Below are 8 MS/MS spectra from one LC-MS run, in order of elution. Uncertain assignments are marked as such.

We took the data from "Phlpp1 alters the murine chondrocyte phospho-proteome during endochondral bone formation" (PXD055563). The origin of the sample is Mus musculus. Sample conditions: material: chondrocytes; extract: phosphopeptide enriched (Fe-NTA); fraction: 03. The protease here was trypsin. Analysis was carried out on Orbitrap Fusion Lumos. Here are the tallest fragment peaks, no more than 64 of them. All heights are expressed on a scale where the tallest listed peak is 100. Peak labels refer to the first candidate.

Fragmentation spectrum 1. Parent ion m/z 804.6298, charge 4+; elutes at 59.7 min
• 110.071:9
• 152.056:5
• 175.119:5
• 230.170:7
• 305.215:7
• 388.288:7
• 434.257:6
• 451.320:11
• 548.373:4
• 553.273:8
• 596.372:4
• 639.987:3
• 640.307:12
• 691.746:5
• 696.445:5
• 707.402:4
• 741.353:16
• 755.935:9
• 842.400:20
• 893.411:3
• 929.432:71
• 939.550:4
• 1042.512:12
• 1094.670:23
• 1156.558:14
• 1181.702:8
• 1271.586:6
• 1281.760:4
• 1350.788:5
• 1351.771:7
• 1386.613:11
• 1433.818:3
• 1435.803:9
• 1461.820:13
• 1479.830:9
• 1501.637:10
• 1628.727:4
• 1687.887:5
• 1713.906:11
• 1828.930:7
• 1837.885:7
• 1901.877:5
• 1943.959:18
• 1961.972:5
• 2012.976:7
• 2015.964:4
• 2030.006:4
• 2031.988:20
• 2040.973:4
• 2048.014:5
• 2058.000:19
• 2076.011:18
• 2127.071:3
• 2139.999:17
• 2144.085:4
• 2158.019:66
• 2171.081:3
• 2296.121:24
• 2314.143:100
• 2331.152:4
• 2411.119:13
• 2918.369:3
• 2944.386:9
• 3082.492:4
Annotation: immonium H (110.071), y1 (175.119), tag ion (305.215), b1 (434.257), y5 (553.273), y6 (640.307), y7 (741.353), y8 (842.400), y9 (929.432), y10 (1042.512), b4 (1094.670), y11 (1156.558), b5 (1181.702), y12 (1271.586), b7-H3PO4 (1351.771), y13 (1386.613), b8-H3PO4 (1479.830), y14 (1501.637), b12-H3PO4 (1961.972), b13-H3PO4 (2076.011)
Likeliest peptide: (+304.21)-EIK(+304.21)DSTS(+79.97)QHDDDNISTTSGFSSR
Chance of being right: 60%
Other possibilities: (+304.21)-EIK(+304.21)DST(+79.97)SQHDDDNISTTSGFSSR 35%
These differ only in where the modification sits.
Protein's organism: Mus musculus

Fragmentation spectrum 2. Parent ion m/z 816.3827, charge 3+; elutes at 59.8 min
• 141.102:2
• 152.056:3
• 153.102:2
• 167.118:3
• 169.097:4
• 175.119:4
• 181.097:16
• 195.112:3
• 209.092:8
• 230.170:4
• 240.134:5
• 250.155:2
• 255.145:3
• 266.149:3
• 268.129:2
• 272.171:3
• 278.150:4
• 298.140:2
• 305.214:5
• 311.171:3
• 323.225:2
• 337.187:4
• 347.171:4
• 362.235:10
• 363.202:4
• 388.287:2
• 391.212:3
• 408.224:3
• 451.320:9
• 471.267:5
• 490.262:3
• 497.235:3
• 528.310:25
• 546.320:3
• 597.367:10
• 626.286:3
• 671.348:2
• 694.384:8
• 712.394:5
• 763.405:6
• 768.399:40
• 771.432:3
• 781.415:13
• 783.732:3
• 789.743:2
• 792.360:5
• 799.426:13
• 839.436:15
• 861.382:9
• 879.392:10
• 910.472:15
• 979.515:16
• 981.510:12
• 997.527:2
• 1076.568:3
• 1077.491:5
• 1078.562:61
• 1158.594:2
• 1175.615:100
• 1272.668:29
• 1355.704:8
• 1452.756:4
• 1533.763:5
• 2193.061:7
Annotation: int. PA-CO (141.102), int. PP-CO (167.118), int. PA (169.097), y1 (175.119), int. PP (195.112), int. PAA (240.134), y2-NH3 (255.145), int. PPA (266.149), y2 (272.171), int. PAE (298.140), tag ion (305.214), int. PAAA (311.171), int. PPAA (337.187), b1 (362.235), int. PPPA (363.202), int. PPAAA (408.224), y4 (471.267), int. PAEQA (497.235), b3-H3PO4 (528.310), b3 (626.286), y6 (671.348), b5-H3PO4 (712.394), y7 (768.399), b5-H2O (792.360), b6-H3PO4 (799.426), y8 (839.436), b6-H2O (879.392), y9 (910.472), y10 (981.510), b8-H3PO4 (1077.491), y11 (1078.562), y12-NH3 (1158.594), y12 (1175.615), y13 (1272.668), y14-H3PO4 (1355.704), y15-H3PO4 (1452.756)
Likeliest peptide: (+304.21)-GPS(+79.97)PSSPT(+79.97)PPPAAAPAEQAPR
Chance of being right: 90%
Other possibilities: none
Formula: C94[13C]7H162N26[15N]2O38P2; Share of listed intensity explained: 73%; Protein's organism: Mus musculus; Residues whose order the peaks leave open: P2-S3, P4-T8, A16-E17, Q18-A19

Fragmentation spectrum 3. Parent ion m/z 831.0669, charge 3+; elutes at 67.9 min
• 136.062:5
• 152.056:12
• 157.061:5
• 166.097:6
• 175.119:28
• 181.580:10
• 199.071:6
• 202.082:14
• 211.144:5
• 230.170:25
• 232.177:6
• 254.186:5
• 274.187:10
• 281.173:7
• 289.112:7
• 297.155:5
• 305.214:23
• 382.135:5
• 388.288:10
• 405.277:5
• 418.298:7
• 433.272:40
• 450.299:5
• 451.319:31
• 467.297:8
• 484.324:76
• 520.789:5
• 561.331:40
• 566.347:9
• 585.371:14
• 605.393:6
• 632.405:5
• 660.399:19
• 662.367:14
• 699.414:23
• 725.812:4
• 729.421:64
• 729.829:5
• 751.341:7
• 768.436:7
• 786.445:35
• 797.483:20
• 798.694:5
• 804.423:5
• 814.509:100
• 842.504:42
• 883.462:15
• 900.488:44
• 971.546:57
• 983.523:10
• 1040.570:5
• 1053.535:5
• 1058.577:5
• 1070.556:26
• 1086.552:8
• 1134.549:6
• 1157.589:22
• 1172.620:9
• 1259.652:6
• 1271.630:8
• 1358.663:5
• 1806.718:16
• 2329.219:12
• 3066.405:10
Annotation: y1 (175.119), int. SN (202.082), int. PL (211.144), y2 (274.187), int. SNS (289.112), tag ion (305.214), a1 (405.277), b1 (433.272), y4-NH3 (467.297), y4 (484.324), b2 (561.331), y5 (585.371), a3 (632.405), b3 (660.399), y6 (699.414), b4-H3PO4 (729.421), y7-H2O (768.436), y7 (786.445), b5-H3PO4 (842.504), y8-NH3 (883.462), y8 (900.488), b6-H3PO4 (971.546), y9-CH4SO (983.523), b7-H3PO4 (1058.577), y10-CH4SO (1070.556), y10 (1134.549), y11-CH4SO (1157.589), b8-H3PO4 (1172.620), b9-H3PO4 (1259.652), y12-CH4SO (1271.630), y13-CH4SO (1358.663)
Likeliest peptide: (+304.21)-QQVS(+79.97)LESNSSM(+15.99)NSNTPLVR
Chance of being right: 99%
Other possibilities: none
Formula: C92[13C]7H169N28[15N]2O40PS; Share of listed intensity explained: 64%; Protein's organism: Mus musculus; Residues whose order the peaks leave open: S4-S9, S10-M11, P16-L17

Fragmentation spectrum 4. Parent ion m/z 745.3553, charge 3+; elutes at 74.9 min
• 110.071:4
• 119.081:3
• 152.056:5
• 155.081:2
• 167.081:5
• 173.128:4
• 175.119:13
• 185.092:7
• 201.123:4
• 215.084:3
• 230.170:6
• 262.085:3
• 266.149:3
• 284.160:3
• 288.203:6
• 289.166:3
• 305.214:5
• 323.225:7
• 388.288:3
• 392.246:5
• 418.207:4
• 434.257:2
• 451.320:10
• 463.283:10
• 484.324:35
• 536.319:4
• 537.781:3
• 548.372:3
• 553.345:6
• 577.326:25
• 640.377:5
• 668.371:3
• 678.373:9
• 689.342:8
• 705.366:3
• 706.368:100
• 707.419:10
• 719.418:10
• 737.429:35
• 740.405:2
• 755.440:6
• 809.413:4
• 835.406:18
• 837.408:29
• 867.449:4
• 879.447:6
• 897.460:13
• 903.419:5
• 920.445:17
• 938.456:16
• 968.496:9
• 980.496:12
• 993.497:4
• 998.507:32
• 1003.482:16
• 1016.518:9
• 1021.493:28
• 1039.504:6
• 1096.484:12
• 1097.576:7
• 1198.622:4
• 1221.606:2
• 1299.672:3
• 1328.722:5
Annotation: int. PS-H2O (167.081), int. TV-CO (173.128), y1 (175.119), int. PS (185.092), int. TV (201.123), int. TC(+57.02) (262.085), y2 (288.203), tag ion (305.214), b1 (392.246), y7 2+ (418.207), b2 (463.283), y4 (484.324), y5-H3PO4 (553.345), b3 (577.326), y6-H3PO4 (640.377), a4 (678.373), b4-NH3 (689.342), b4 (706.368), y7-H3PO4 (737.429), a5 (809.413), y7 (835.406), b5 (837.408), y8-H3PO4 (897.460), b6-H2O (920.445), b6 (938.456), y9-H3PO4 (998.507), b7-H2O (1021.493), b7 (1039.504), y9 (1096.484), y10-H3PO4 (1097.576), y11-H3PO4 (1198.622), b9-H2O (1221.606), y12-H3PO4 (1299.672)
Likeliest peptide: (+304.21)-SANEMTTVTC(+57.02)PSS(+79.97)PVLR
Chance of being right: 98%
Other possibilities: none
Formula: C83[13C]7H154N23[15N]2O34PS2; Share of listed intensity explained: 74%; Protein's organism: Mus musculus; Residues whose order the peaks leave open: T9-C10, P11-S13, P14-V15

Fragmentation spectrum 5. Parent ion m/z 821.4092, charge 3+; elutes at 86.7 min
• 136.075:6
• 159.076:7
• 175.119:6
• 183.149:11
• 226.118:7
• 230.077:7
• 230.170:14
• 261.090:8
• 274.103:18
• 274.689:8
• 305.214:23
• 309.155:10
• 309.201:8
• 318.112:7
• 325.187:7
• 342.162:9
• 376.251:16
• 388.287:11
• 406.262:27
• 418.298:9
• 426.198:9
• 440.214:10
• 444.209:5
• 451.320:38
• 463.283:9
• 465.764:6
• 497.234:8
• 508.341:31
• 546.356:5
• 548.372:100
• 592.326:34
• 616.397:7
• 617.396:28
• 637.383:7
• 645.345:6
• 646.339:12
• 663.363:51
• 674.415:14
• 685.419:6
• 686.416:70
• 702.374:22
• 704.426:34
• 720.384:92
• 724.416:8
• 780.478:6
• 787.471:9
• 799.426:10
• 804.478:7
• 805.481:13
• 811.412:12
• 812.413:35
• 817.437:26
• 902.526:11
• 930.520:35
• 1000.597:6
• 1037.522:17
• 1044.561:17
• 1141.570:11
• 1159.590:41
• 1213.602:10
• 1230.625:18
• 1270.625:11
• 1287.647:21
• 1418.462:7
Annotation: int. AGP (226.118), int. ND (230.077), int. ME (261.090), y2 2+ (274.689), tag ion (305.214), y3-H3PO4 2+ (309.201), int. GME (318.112), int. PLN (325.187), b1 (376.251), int. PLND (440.214), y1 (451.320), b2 (463.283), y2 (548.372), b3 (592.326), y3-H3PO4 (617.396), b4 (663.363), b5-H2O (702.374), y4-H3PO4 (704.426), b5 (720.384), b6-H2O (799.426), b6 (817.437), a7 (902.526), b7 (930.520), b8 (1044.561), b9-H2O (1141.570), b9 (1159.590), b10-NH3 (1213.602), b10 (1230.625), b11-NH3 (1270.625), b11 (1287.647)
Likeliest peptide: (+304.21)-ASEAGPLNDAGMELSS(+79.97)PK(+304.21)
Chance of being right: 98%
Other possibilities: none
Formula: C89[13C]14H171N22[15N]4O38PS; Share of listed intensity explained: 62%; Protein's organism: Mus musculus; Residues whose order the peaks leave open: M12-S16

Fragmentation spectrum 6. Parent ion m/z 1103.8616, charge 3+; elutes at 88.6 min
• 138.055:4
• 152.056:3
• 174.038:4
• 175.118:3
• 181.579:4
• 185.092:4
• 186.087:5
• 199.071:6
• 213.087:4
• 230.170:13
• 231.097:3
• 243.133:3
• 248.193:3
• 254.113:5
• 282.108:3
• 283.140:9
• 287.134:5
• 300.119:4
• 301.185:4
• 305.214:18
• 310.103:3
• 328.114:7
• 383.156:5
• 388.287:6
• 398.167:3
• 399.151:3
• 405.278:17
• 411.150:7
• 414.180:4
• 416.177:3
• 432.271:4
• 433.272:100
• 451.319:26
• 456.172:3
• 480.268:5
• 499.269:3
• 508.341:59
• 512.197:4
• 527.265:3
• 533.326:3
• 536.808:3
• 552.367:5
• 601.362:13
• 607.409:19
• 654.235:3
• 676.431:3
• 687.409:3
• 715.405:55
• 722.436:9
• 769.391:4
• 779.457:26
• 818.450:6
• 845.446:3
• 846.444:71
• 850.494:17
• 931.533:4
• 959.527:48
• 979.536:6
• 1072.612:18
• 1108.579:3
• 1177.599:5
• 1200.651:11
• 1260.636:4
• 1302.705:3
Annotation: int. AN (186.087), int. ET-H2O (213.087), int. ET (231.097), int. LE (243.133), int. PAN (283.140), int. TGQ (287.134), tag ion (305.214), a1 (405.278), int. PANM (414.180), int. ETGQ (416.177), b1 (433.272), y1 (451.319), y2 (508.341), int. PANMI (527.265), b3 (601.362), y3 (607.409), a4 (687.409), b4 (715.405), y4 (722.436), y5 (779.457), a5 (818.450), b5 (846.444), y6 (850.494), a6 (931.533), b6 (959.527), y7 (979.536), b7 (1072.612), y8 (1108.579), y9-H3PO4 (1177.599), b9 (1302.705)
Likeliest peptide: (+304.21)-QPANMILETGQESETTS(+79.97)EEAGDVGK(+304.21)
Chance of being right: 70%
Other possibilities: (+304.21)-QPANMILETGQES(+79.97)ETTSEEAGDVGK(+304.21) 10%; (+304.21)-QPANMILETGQESET(+79.97)TSEEAGDVGK(+304.21) 10%; (+304.21)-QPANMILETGQESETT(+79.97)SEEAGDVGK(+304.21) 5%
These differ only in where the modification sits.
Protein's organism: Mus musculus

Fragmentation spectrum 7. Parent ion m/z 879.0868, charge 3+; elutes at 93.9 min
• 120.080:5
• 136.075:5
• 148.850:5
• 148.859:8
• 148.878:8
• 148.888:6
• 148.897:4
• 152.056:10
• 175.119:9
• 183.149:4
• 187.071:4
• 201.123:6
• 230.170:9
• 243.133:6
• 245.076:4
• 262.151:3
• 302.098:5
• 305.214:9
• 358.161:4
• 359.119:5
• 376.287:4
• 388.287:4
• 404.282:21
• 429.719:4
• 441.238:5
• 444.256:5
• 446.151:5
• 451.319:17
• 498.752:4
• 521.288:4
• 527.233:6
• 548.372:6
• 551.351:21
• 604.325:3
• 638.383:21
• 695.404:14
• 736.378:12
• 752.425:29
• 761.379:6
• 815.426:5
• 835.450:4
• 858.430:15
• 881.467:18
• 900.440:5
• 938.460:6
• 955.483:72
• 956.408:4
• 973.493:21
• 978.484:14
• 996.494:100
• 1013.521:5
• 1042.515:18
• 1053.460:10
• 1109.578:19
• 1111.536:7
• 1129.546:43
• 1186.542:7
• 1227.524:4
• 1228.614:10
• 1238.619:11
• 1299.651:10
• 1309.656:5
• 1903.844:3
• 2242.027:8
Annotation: immonium F (120.080), y1 (175.119), int. GE (187.071), int. LS (201.123), int. LE (243.133), int. ED (245.076), y2 (262.151), int. GED (302.098), tag ion (305.214), int. EDL (358.161), int. GGED (359.119), a1 (376.287), b1 (404.282), y8-H3PO4 2+ (429.719), y4-H3PO4 (444.256), y9 2+ (527.233), b2 (551.351), b3 (638.383), b4 (695.404), b5 (752.425), y7-H3PO4 (761.379), y8-H3PO4 (858.430), b6 (881.467), y9-H3PO4 (955.483), y8 (956.408), b7-H2O (978.484), b7 (996.494), y10-H3PO4 (1042.515), y9 (1053.460), b8 (1109.578), y11-H3PO4 (1129.546), y11 (1227.524), y12-H3PO4 (1228.614), b9 (1238.619), y13-H3PO4 (1299.651), b10 (1309.656)
Likeliest peptide: (+304.21)-VFSGGEDLEAVSSPPTSES(+79.97)LSR
Chance of being right: 85%
Other possibilities: (+304.21)-VFSGGEDLEAVSSPPTS(+79.97)ESLSR 5%; (+304.21)-VFSGGEDLEAVSSPPTSESLS(+79.97)R 5%
These differ only in where the modification sits.
Formula: C103[13C]7H177N26[15N]2O44P; Share of listed intensity explained: 74%; Protein's organism: Mus musculus; Residues whose order the peaks leave open: P15-L20

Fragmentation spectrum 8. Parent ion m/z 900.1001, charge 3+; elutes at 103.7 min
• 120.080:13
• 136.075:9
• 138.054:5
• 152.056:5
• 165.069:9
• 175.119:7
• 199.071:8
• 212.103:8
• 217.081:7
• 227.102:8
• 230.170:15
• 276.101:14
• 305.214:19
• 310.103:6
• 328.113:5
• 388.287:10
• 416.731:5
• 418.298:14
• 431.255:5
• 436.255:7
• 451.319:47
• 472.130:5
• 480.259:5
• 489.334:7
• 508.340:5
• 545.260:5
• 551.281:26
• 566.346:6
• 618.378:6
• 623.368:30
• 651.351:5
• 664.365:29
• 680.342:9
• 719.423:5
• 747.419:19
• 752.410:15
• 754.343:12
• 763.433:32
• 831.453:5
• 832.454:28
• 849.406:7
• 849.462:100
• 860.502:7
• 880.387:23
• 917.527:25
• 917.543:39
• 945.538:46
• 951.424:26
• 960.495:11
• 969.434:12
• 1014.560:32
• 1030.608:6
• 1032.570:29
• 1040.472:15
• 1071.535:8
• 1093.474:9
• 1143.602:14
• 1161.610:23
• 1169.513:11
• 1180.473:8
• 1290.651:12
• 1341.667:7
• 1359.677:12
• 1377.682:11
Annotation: int. SE-H2O (199.071), int. SE (217.081), int. PE (227.102), int. M(+15.99)Q (276.101), tag ion (305.214), b1 (436.255), y1 (451.319), y6-H2O 2+ (480.259), b2 (551.281), y2 (566.346), y3 (623.368), b3 (664.365), y4 (752.410), b4 (763.433), y5-H2O (831.453), b5-H3PO4 (832.454), y5 (849.462), b6-H3PO4 (945.538), y6-NH3 (960.495), b7-H3PO4 (1032.570), b8-H3PO4 (1161.610), b9-H3PO4 (1290.651), b10-H3PO4 (1377.682)
Likeliest peptide: (+304.21)-MDLVS(+79.97)LSEESVM(+15.99)QPEGDK(+304.21)
Chance of being right: 98%
Other possibilities: none
Formula: C98[13C]14H187N22[15N]4O43PS2; Share of listed intensity explained: 53%; Protein's organism: Mus musculus; Residues whose order the peaks leave open: S5-Q13